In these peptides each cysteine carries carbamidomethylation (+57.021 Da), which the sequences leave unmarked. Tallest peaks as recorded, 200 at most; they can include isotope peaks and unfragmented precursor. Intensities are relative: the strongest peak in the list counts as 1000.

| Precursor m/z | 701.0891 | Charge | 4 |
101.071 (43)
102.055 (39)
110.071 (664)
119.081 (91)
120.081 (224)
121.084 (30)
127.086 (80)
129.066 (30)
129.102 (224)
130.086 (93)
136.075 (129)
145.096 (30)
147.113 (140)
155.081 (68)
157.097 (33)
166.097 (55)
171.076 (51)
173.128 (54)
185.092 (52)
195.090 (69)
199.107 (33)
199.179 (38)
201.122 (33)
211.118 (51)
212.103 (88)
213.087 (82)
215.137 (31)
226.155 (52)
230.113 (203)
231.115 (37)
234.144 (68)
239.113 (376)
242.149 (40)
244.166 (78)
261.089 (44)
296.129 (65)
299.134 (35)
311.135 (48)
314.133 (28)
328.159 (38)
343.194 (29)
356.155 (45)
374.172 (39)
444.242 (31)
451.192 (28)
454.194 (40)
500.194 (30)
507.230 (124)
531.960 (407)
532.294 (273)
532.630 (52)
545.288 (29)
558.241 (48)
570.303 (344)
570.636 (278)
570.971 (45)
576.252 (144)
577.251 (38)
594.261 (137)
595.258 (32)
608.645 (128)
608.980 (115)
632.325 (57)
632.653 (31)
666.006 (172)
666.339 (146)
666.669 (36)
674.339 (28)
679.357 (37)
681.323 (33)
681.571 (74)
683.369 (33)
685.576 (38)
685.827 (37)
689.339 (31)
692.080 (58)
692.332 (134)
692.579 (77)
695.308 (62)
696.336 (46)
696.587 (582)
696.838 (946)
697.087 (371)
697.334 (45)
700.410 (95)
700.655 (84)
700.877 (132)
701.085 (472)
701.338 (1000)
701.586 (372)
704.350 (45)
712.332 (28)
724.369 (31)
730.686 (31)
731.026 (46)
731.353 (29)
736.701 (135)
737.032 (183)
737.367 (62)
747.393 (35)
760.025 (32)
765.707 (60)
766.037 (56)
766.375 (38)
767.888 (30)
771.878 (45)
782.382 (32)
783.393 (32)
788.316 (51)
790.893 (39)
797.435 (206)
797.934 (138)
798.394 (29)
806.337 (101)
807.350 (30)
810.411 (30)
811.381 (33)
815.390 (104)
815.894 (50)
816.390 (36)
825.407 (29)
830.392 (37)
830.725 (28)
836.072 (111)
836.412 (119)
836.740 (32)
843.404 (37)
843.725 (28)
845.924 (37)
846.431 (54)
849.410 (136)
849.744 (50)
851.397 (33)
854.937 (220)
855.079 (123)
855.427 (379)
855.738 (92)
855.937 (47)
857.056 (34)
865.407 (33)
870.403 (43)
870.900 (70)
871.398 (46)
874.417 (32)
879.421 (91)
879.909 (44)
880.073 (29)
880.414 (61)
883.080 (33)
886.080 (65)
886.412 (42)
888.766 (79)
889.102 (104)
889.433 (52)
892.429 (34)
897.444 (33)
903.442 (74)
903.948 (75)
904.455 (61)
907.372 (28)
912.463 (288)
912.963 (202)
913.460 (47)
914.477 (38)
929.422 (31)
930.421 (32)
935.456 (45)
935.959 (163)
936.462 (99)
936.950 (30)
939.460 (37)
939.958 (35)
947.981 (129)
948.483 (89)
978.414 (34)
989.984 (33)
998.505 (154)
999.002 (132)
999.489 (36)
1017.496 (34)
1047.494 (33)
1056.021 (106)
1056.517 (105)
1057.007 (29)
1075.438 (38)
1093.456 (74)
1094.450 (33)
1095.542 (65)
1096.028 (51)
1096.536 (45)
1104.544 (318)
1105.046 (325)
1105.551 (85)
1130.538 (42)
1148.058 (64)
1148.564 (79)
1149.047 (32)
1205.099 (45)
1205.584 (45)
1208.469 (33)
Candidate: HTGPNSPDTAN[+0.9840]DGFVRLRGLPFGCSK (firm, 98%)
Formula: C120H185N37O39S | Theoretical neutral mass: 2800.3351 Da | Error: -2.8 ppm | Bond coverage: 15 of 25 | Neutral mass: 2800.327 Da | Residues whose order the peaks leave open: P4-N5, G13-L20, P21-F22, G23-C24
Peak labels: immonium H = 110.071, immonium F = 120.081, immonium F isotope = 121.084, internal GP-CO = 127.086, y(1)-H2O = 129.102, y(1)-NH3 = 130.086, y(1) = 147.113, internal GP = 155.081, internal SP-CO = 157.097, internal SP = 185.092, a(2) = 211.118, internal PN = 212.103, internal PD = 213.087, y(2) = 234.144, b(2) = 239.113, internal PNS = 299.134, internal PDT = 314.133, internal GPNS = 356.155, y(4) = 451.192, b(9)²⁺ = 454.194, internal PDTAN[+0.9840] = 500.194, b(5) = 507.230, y(14)³⁺ = 531.960, y(14)³⁺ isotope = 532.294, y(14)³⁺ 2nd isotope = 532.630, y(15)³⁺ = 570.303, y(15)³⁺ isotope = 570.636, y(15)³⁺ 2nd isotope = 570.971, b(6)-H2O = 576.252, b(6)-H2O isotope = 577.251, b(6) = 594.261, y(16)³⁺ = 608.645, y(16)³⁺ isotope = 608.980, y(17)³⁺ = 632.325, y(17)³⁺ isotope = 632.653, y(18)³⁺ = 666.006, y(18)³⁺ isotope = 666.339, y(18)³⁺ 2nd isotope = 666.669, y(6) = 695.308, parent-H2O⁴⁺ = 696.587, parent-NH3⁴⁺ = 696.838, parent-NH3⁴⁺ isotope = 697.087, parent-NH3⁴⁺ 2nd isotope = 697.334, parent⁴⁺ = 701.085, parent⁴⁺ isotope = 701.338, parent⁴⁺ 2nd isotope = 701.586, y(19)³⁺ = 704.350, y(20)³⁺ = 736.701, y(20)³⁺ isotope = 737.032, y(20)³⁺ 2nd isotope = 737.367, y(21)³⁺ = 765.707, y(21)³⁺ isotope = 766.037, y(21)³⁺ 2nd isotope = 766.375, y(14)²⁺ = 797.435, y(14)²⁺ isotope = 797.934, b(8) = 806.337, y(23)³⁺ = 836.072, y(23)³⁺ isotope = 836.412, y(23)³⁺ 2nd isotope = 836.740, y(15)-NH3²⁺ = 846.431, y(24)³⁺ = 855.079, y(25)³⁺ = 888.766, y(25)³⁺ isotope = 889.102, y(25)³⁺ 2nd isotope = 889.433, y(16)²⁺ = 912.463, y(16)²⁺ isotope = 912.963, y(16)²⁺ 2nd isotope = 913.460, y(17)-NH3²⁺ = 939.460, y(17)-NH3²⁺ isotope = 939.958, y(17)²⁺ = 947.981, y(17)²⁺ isotope = 948.483, b(10) = 978.414, y(18)-NH3²⁺ = 989.984, y(18)²⁺ = 998.505, y(18)²⁺ isotope = 999.002, y(19)-NH3²⁺ = 1047.494, y(19)²⁺ = 1056.021, y(19)²⁺ isotope = 1056.517, b(11)-H2O = 1075.438, b(11) = 1093.456, b(11) isotope = 1094.450, y(20)-H2O²⁺ = 1095.542, y(20)-NH3²⁺ = 1096.028, y(20)-NH3²⁺ isotope = 1096.536, y(20)²⁺ = 1104.544, y(20)²⁺ isotope = 1105.046, y(20)²⁺ 2nd isotope = 1105.551, y(21)²⁺ = 1148.058, y(21)²⁺ isotope = 1148.564, b(12) = 1208.469

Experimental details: Organism(s): Homo sapiens. Protease: trypsin. Ion dissociation was performed by HCD.